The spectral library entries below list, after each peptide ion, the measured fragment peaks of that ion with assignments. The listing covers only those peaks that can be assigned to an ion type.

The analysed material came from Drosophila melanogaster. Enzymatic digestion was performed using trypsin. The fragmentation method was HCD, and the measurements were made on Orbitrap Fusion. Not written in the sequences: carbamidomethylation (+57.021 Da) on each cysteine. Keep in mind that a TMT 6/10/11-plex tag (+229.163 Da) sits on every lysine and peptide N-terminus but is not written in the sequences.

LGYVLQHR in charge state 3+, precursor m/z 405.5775
<peaks>
• 110.071 , 435 [immonium H]
• 136.075 , 497 [immonium Y]
• 175.118 , 620 [y1]
• 230.170 , 411 [whole tag]
• 312.178 , 240 [y2]
• 315.259 , 277 [a1]
• 343.254 , 234 [b1]
• 400.275 , 999 [b2]
• 440.236 , 593 [y3]
• 535.344 , 937 [a3]
• 553.321 , 412 [y4]
• 563.338 , 997 [b3]
• 662.408 , 166 [b4]
</peaks>
Posterior probability: 99%

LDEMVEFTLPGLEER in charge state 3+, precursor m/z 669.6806
<peaks>
• 120.081 , 819 [immonium F]
• 143.118 , 137 [GL-28 internal]
• 155.081 , 134 [PG internal]
• 158.092 , 133 [y1-17]
• 171.113 , 108 [GL internal]
• 175.118 , 496 [y1]
• 197.129 , 105 [TL-18 internal]
• 215.137 , 102 [TL internal]
• 230.170 , 183 [whole tag]
• 268.164 , 113 [LPG internal]
• 304.162 , 217 [y2]
• 559.328 , 142 [a3]
• 587.324 , 601 [b3]
• 603.308 , 278 [y5]
• 700.361 , 990 [y6]
• 718.363 , 999 [b4]
• 817.434 , 388 [b5]
• 914.493 , 148 [y8]
• 946.473 , 372 [b6]
</peaks>
Posterior probability: 99%

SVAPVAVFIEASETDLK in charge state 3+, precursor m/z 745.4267
<peaks>
• 120.081 , 605 [immonium F]
• 201.086 , 38 [EA internal]
• 215.139 , 31 [IE-28 internal]
• 217.081 , 45 [SE internal]
• 230.169 , 210 [whole tag]
• 233.165 , 93 [FI-28 internal]
• 243.133 , 63 [IE internal]
• 261.159 , 69 [FI internal]
• 268.165 , 27 [VAP internal]
• 376.275 , 287 [y1]
• 390.202 , 44 [FIE internal]
• 416.270 , 53 [b2]
• 487.307 , 369 [b3]
• 489.359 , 393 [y2]
• 604.387 , 154 [y3]
• 683.428 , 336 [b5]
• 705.434 , 216 [y4]
• 726.467 , 61 [a6]
• 754.465 , 999 [b6]
• 825.541 , 34 [a7]
• 834.475 , 71 [y5]
• 853.533 , 627 [b7]
• 903.500 , 53 [y6-18]
• 921.508 , 158 [y6]
• 974.535 , 31 [y7-18]
• 992.546 , 117 [y7]
• 1000.603 , 210 [b8]
• 1103.575 , 66 [y8-18]
• 1121.586 , 116 [y8]
• 1234.665 , 30 [y9]
</peaks>
Posterior probability: 99%